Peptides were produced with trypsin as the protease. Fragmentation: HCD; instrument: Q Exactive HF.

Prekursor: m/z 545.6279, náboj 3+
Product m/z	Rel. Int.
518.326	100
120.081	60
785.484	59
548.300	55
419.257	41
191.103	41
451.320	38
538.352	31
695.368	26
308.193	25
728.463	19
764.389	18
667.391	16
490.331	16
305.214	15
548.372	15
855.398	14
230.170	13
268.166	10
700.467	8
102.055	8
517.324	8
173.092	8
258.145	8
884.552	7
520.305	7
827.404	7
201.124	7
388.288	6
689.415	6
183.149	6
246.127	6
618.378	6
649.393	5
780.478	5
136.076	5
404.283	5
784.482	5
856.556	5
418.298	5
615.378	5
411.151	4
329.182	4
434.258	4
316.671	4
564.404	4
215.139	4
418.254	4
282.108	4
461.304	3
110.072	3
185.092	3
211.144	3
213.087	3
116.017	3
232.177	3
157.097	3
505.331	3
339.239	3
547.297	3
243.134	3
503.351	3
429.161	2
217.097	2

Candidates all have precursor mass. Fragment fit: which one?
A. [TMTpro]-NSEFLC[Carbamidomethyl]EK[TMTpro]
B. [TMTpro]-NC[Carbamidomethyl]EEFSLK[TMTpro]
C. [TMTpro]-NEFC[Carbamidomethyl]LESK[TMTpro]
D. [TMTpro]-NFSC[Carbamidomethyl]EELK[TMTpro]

It is C, [TMTpro]-NEFC[Carbamidomethyl]LESK[TMTpro]. b and y ions matched in the spectrum: 2 for A, 3 for B, 8 for C and 3 for D.

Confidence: 99%
Peaks accounted for: 120.08 [immonium F]; 548.30 [b2]; 419.26 [b1]; 451.32 [y1]; 538.35 [y2]; 695.37 [b3]; 667.39 [y3]; 305.21 [intact tag]; 855.40 [b4]; 102.06 [immonium E]; 520.31 [a2]; 827.40 [a4]; 780.48 [y4]